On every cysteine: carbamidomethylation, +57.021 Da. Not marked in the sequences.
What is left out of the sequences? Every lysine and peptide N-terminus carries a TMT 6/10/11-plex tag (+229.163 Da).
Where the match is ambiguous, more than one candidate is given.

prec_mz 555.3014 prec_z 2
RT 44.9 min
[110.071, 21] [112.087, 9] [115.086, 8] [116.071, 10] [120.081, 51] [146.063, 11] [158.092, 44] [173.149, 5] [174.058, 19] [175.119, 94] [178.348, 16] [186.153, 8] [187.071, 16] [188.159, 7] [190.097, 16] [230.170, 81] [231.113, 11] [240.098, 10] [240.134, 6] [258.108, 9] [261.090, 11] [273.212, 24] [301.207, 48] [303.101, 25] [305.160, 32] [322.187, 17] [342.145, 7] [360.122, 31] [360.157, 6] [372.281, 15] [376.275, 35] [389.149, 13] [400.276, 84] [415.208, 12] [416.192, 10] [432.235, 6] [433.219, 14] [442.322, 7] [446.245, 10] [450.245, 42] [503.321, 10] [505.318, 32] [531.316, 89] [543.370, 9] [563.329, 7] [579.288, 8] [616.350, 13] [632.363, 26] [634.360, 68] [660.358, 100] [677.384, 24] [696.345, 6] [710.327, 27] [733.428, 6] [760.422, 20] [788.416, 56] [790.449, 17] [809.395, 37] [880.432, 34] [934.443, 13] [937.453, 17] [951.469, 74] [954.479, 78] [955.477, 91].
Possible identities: {"AVMEQFR": 0.99}
Modifications: only the fixed ones
Formula: C46[13C]4H81N12[15N]O13S
Intensity explained: 56%
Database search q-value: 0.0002
From protein: Signal transducer and activator of transcription 6 (STAT6, P42226)
Protein positions: 109-115
Neutral mass: 1108.588 Da
Residues the ladder does not order: none
Peak identities:
112.087 R-17 immonium
120.081 F immonium
158.092 y1-17
175.119 y1
230.170 cleaved tag
240.098 int EQ-18
258.108 int EQ
261.090 int ME
273.212 a1
301.207 b1
305.160 y2-17
322.187 y2
360.157 int VME
372.281 a2
389.149 int MEQ
400.276 b2
432.235 y3-18
433.219 y3-17
450.245 y3
503.321 a3
531.316 b3
579.288 y4
632.363 a4
660.358 b4
710.327 y5
760.422 a5
788.416 b5
809.395 y6

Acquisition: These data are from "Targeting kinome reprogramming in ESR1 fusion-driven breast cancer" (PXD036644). Species listed for the study: Homo sapiens and Mus musculus. The study profiles proteome, phosphoproteome and enriched kinome of estrogen receptor-positive breast cancer patient-derived xenograft tumors, including ESR1 fusion-driven models, to find kinase reprogramming that could be targeted. Tumors were compared in multiplexed TMT experiments with deep fractionation and by targeted kinobead assays. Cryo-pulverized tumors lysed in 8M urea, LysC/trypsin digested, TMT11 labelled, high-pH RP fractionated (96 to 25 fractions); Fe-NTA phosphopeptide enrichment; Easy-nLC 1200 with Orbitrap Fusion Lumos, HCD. Recorded for this sample: material: patient-derived xenograft tumor; clinical group: ER-positive breast cancer; fraction: 04. The protease used was trypsin. Fragmentation method: HCD.